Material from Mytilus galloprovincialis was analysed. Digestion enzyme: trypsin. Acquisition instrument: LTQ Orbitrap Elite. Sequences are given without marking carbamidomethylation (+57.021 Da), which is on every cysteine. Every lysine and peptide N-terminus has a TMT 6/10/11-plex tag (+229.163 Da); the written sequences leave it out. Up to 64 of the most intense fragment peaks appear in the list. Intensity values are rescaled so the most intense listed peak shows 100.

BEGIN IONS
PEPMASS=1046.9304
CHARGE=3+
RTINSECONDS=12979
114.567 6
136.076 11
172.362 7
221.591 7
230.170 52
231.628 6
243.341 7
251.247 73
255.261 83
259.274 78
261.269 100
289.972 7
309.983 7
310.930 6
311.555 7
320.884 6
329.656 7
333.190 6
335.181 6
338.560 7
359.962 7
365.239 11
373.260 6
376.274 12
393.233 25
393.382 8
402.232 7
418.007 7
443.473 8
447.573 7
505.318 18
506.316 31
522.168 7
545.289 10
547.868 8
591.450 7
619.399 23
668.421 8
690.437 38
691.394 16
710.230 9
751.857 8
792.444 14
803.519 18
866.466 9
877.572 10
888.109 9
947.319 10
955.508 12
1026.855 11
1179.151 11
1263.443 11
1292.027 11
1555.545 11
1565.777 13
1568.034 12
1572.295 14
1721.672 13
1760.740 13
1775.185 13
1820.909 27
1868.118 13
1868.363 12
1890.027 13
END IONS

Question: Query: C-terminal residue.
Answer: Lysine, written K.

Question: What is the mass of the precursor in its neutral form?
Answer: It is 3137.769 Da, since (m/z − 1.00728) × 3 gives that value.

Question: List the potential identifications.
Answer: YLIALTGKPDYTLLYYTWEK [99%]

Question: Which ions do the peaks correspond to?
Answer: 136.076 (immonium Y); 230.170 (intact tag); 365.239 (a1); 376.274 (y1); 393.233 (b1); 505.318 (y2); 506.316 (b2); 619.399 (b3); 690.437 (b4); 691.394 (y3); 792.444 (y4); 803.519 (b5); 955.508 (y5); 1820.909 (y12)

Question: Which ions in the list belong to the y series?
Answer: y1, y2, y3, y4, y5 and y12.

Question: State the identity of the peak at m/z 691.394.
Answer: Peak at m/z 691.394, assigned y3: the last 3 residues (WEK), charge 1+.

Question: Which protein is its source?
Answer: EML-like second beta-propeller domain-containing protein (MGAL_10B092170B, A0A8B6GWZ7), residues 177 to 196; the same sequence is also encoded elsewhere (other genes: 1).